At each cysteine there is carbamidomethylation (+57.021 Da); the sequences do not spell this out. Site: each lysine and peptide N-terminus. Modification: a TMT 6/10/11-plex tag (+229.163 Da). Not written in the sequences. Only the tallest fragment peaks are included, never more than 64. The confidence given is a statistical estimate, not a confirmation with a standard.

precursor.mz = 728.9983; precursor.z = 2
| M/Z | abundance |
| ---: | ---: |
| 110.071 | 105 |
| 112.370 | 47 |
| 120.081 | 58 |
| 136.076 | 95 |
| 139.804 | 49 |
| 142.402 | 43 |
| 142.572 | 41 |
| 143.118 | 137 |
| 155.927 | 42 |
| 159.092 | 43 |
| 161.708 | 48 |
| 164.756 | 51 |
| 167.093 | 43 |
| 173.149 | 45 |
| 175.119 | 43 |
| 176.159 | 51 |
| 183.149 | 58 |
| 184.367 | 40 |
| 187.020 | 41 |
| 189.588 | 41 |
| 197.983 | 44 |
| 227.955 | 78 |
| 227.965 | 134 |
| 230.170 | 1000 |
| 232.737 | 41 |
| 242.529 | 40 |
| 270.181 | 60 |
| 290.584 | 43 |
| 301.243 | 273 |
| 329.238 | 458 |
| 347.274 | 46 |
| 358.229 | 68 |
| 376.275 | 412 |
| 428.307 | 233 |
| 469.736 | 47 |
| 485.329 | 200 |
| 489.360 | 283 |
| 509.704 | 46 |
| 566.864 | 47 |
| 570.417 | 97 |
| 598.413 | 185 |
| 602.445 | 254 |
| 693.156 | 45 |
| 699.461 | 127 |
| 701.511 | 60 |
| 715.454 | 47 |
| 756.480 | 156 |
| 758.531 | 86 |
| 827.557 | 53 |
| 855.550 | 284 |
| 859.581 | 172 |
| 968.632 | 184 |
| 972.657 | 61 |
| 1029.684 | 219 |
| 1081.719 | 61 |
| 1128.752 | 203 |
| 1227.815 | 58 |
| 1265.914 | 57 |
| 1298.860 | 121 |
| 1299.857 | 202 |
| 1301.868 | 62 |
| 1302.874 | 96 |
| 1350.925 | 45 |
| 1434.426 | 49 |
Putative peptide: VVGLTGVLIK
Est. probability: 99%
PTMs: only the fixed ones
Chemical formula: C63[13C]8H127N13[15N]2O16
Calculated monoisotopic mass: 1455.9794 Da
Precursor mass error: +1.8 ppm
Share of listed intensity explained: 67%
Cleavages seen: 9 of 9
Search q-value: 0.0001
Neutral mass: 1455.982 Da
Fragment annotation: [(230.17, "tag ion"), (270.18, "internal VGL"), (301.24, "a1"), (329.24, "b1"), (376.28, "y1"), (428.31, "b2"), (485.33, "b3"), (489.36, "y2"), (570.42, "a4"), (598.41, "b4"), (602.45, "y3"), (699.46, "b5"), (701.51, "y4"), (756.48, "b6"), (758.53, "y5"), (827.56, "a7"), (855.55, "b7"), (859.58, "y6"), (968.63, "b8"), (972.66, "y7"), (1029.68, "y8"), (1081.72, "b9"), (1128.75, "y9")]

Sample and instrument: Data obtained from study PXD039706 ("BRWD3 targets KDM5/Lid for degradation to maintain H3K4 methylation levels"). The analysed material came from Drosophila melanogaster. Sample conditions: material: embryos; time: 18-24 h after egg laying; extract: anti-HA immunoprecipitation; mixed conditions: BRWD3-HA IP and Oregon-R control IP, 3 replicates each. The proteins underwent trypsin digestion. Instrument: Orbitrap Fusion, HCD.